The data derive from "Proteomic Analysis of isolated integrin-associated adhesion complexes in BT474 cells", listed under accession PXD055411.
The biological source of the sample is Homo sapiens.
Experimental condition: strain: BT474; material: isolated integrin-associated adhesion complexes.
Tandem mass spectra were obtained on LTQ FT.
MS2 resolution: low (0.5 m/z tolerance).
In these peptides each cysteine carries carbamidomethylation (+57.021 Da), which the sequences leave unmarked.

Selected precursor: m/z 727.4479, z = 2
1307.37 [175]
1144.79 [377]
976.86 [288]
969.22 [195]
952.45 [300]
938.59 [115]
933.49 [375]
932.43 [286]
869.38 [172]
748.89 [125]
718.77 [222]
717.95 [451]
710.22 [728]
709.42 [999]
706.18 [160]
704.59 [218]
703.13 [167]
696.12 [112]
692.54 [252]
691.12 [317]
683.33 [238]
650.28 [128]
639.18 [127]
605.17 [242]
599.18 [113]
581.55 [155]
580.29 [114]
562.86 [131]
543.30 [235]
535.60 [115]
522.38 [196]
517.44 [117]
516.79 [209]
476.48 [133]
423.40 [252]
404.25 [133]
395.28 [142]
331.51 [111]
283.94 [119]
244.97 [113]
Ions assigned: a4 (395.28) | b4 (423.40) | b5 (522.38) | y6 (706.18) | precursor-H2O++ (717.95) | y8 (932.43) | y10 (1144.79)
Suggested sequence: VPIIVP(ox)IMMLAIK - 35% or VPIIVPIM(ox)MLAIK - 35% or VPIIVPIMM(ox)LAIK - 25%
Too few site-determining ions to place the modification firmly.
Precursor neutral mass: 1452.881 Da